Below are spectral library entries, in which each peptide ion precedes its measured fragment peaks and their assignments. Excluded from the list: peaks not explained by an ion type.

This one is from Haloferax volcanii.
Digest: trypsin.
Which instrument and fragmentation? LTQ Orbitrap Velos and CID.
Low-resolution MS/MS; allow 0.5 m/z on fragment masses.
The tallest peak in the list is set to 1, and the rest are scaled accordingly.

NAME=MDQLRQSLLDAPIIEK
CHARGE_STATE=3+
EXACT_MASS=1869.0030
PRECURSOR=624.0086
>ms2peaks
219.24 = 0.04 a2+
229.16 = 0.05 b2-H2O+
389.26 = 0.05 y3+
449.97 = 0.09 y8++
477.96 = 0.48 b8-H2O++
486.98 = 0.50 b8++
543.54 = 0.23 b9++
592.10 = 0.12 b10-H2O++
599.51 = 0.47 y5+
600.43 = 0.13 y5+ M+1
636.51 = 0.07 b11++
644.46 = 0.08 b5+
645.53 = 0.04 b5+ M+1
670.51 = 0.34 y6+
671.54 = 0.15 y6+ M+1
692.21 = 0.12 y12++
748.80 = 0.21 y13++
785.55 = 1.00 y7+
786.56 = 0.56 y7+ M+1
812.96 = 0.13 y14++
841.58 = 0.08 b7-H2O+
859.55 = 0.10 b7+
870.08 = 0.16 y15++
898.77 = 0.54 y8+
899.64 = 0.32 y8+ M+1
972.63 = 0.24 b8+
973.68 = 0.06 b8+ M+1
1098.71 = 0.04 y10+
Confidence: near certain, 99%

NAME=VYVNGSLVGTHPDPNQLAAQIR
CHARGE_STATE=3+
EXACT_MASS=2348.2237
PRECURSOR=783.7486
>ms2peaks
235.15 = 0.07 a2+
263.14 = 0.11 b2+
558.47 = 0.11 y5+
611.77 = 0.10 y11++
715.37 = 0.07 b7-H2O+
716.26 = 0.10 b7-NH3+
730.97 = 0.08 y13++
809.27 = 0.38 y15++
832.62 = 0.09 b8+
865.83 = 0.12 y16++
909.21 = 0.27 y17++
937.89 = 0.40 y18++
994.84 = 1.00 y19++
1010.61 = 0.24 y9+
1011.76 = 0.07 y9+ M+1
1044.33 = 0.91 y20++
1125.89 = 0.10 y21++ or y10+
1222.83 = 0.19 y11+
1223.78 = 0.06 y11+ M+1
Confidence: near certain, 99%

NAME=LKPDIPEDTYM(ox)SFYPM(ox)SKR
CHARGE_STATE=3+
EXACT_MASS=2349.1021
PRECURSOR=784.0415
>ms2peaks
242.23 = 0.02 b2+
634.54 = 0.02 y5+
703.87 = 0.08 b12++ or y17+++
721.95 = 0.03 y11++
892.78 = 0.12 y14++
949.05 = 0.06 y15++
1006.68 = 0.02 y16++
1055.32 = 1.00 y17++
Confidence: near certain, 99%